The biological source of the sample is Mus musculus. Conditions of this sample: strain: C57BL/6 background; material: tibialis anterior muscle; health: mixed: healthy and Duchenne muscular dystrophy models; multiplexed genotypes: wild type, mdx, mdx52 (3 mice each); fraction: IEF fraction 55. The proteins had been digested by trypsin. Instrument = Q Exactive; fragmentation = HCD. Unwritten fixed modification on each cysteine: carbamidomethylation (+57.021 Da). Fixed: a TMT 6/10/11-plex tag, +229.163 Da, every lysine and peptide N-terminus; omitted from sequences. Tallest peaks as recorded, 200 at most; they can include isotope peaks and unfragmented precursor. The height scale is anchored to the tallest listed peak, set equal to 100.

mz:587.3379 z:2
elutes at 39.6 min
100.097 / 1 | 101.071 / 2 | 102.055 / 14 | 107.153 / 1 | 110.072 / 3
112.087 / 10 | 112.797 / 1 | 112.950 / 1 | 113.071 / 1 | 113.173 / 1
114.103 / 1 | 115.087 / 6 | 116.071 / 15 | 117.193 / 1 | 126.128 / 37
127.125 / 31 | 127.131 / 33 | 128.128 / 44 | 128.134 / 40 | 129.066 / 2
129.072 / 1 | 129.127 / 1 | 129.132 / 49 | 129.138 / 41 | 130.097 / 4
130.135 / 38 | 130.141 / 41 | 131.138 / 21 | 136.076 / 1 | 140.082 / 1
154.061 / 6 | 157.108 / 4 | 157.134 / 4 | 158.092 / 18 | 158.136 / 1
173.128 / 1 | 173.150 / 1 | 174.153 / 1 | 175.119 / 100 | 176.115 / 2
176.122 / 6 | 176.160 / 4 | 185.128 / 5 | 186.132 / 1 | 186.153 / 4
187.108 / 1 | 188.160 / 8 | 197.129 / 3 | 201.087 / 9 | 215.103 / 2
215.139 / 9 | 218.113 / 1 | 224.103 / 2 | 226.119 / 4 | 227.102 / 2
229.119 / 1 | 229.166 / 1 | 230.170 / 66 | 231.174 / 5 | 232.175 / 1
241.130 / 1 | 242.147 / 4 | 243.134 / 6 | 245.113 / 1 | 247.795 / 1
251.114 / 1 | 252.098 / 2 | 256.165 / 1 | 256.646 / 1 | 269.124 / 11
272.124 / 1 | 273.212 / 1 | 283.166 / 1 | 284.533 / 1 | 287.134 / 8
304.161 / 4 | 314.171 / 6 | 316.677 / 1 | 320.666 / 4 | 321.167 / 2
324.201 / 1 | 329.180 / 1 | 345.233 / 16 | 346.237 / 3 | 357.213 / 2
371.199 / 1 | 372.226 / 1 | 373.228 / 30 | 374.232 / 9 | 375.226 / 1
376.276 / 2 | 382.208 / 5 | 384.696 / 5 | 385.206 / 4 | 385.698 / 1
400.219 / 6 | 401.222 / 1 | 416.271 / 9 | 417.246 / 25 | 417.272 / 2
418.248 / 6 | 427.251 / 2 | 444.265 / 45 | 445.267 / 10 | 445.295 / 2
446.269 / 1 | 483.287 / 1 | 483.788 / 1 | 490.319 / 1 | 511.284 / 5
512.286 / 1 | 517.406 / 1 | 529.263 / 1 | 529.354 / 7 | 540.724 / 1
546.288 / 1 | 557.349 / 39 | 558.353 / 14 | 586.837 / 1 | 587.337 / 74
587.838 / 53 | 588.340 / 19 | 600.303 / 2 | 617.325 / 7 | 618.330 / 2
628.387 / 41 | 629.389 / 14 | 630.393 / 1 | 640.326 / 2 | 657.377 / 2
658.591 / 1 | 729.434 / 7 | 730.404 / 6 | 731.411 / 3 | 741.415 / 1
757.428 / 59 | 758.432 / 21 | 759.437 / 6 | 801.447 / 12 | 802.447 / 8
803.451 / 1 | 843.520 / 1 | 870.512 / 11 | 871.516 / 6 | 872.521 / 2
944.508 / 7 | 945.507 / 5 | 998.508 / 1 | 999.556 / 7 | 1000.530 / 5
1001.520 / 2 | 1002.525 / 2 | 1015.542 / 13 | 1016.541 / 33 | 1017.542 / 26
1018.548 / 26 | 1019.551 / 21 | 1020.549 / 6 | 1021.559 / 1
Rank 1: E(+14.02)AIAELER
Assignment confidence: 90%
Modified residues: methylation on E1
Formula: C48[13C]4H89N12[15N]O17
Calculated monoisotopic mass: 1172.6604 Da
Organism: Mus musculus
Observed mass: 1172.661 Da
Order not fixed by the main ion series: none
Fragment ions: immonium E = 102.055, immonium R-NH3 = 112.087, reporter ion = 126.128, reporter ion = 127.125, reporter ion = 127.131, reporter ion = 128.128, reporter ion = 128.134, reporter ion = 129.127, reporter ion = 129.132, reporter ion = 129.138, reporter ion = 130.135, reporter ion = 130.141, reporter ion = 131.138, y1-H2O = 157.108, AI-CO internal = 157.134, y1-NH3 = 158.092, AI-CO internal M+1 = 158.136, y1 = 175.119, y1 M+1 = 176.122, AI internal = 185.128, AI internal M+1 = 186.132, AE internal = 201.087, EL-CO internal = 215.139, whole tag = 230.170, whole tag M+1 = 231.174, whole tag M+2 = 232.175, EL internal = 243.134, AIA internal = 256.165, y2-NH3 = 287.134, y2 = 304.161, IAE internal = 314.171, a1 = 345.233, a1 M+1 = 346.237, b1 = 373.228, b1 M+1 = 374.232, AIAE internal = 385.206, y3-NH3 = 400.219, y3-NH3 M+1 = 401.222, a2 = 416.271, y3 = 417.246, a2 M+1 = 417.272, y3 M+1 = 418.248, b2 = 444.265, b2 M+1 = 445.267, b2 M+2 = 446.269, y4-NH3 = 529.263, a3 = 529.354, y4 = 546.288, b3 = 557.349, b3 M+1 = 558.353, precursor^2+ = 587.337, precursor^2+ M+1 = 587.838, precursor^2+ M+2 = 588.340, y5-NH3 = 600.303, y5 = 617.325, y5 M+1 = 618.330, b4 = 628.387, b4 M+1 = 629.389, b4 M+2 = 630.393, a5 = 729.434, y6 = 730.404, y6 M+1 = 731.411, b5 = 757.428, b5 M+1 = 758.432, b5 M+2 = 759.437, y7 = 801.447, y7 M+1 = 802.447, y7 M+2 = 803.451, b6 = 870.512, b6 M+1 = 871.516, b6 M+2 = 872.521, b7 = 999.556